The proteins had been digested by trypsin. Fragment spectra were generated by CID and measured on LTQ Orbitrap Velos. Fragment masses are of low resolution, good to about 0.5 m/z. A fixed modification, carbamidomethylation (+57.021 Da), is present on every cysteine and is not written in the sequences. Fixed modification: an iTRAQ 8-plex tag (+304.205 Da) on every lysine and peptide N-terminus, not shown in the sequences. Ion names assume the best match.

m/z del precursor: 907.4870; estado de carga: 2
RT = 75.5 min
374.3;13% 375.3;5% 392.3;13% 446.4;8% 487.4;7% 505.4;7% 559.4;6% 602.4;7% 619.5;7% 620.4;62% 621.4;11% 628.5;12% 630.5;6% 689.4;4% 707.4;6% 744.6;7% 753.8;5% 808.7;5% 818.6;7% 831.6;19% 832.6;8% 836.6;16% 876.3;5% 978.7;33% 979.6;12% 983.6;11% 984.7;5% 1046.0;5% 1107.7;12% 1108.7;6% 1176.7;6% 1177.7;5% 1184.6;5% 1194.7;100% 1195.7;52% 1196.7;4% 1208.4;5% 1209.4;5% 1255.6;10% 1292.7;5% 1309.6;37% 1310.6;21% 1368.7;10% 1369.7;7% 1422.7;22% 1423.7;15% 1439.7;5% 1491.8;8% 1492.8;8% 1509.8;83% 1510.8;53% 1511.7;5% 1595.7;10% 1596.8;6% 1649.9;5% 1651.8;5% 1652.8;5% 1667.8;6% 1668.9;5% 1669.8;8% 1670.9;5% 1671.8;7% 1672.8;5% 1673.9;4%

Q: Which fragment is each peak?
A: 1194.7 -> y11; 1509.8 -> b12-NH3; 620.4 -> b3; 1510.8 -> b12-NH3 iso1; 1195.7 -> y11 iso1; 1309.6 -> y12; 978.7 -> y9; 1422.7 -> y13; 1310.6 -> y12 iso1; 831.6 -> y8; 836.6 -> b5; 1423.7 -> y13 iso1; 392.3 -> b1; 1107.7 -> y10; 979.6 -> y9 iso1; 983.6 -> b6; 621.4 -> b3 iso1; 1255.6 -> b9; 1368.7 -> b10; 446.4 -> y4; 832.6 -> y8 iso1; 818.6 -> b5-H2O; 602.4 -> b3-H2O; 487.4 -> b2-H2O; 505.4 -> b2; 744.6 -> y7; 1369.7 -> b10 iso1; 559.4 -> y5; 707.4 -> b4; 1176.7 -> y11-H2O; 630.5 -> y6; 1108.7 -> y10 iso1; 1439.7 -> b11; 375.3 -> y3; 1184.6 -> b8; 1292.7 -> y12-NH3; 984.7 -> b6 iso1; 689.4 -> b4-H2O

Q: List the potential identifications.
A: SIDSEFSNAIASIR, probability 90%

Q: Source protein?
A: Delta and Notch-like epidermal growth factor-related receptor (Dner, A0A1W2Q656, Rattus norvegicus), residues 694 to 707 (shared; other genes: 1).

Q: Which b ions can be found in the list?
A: b1, b2, b3, b4, b5, b6, b8, b9, b10 and b11.

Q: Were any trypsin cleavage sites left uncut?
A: Count: 0.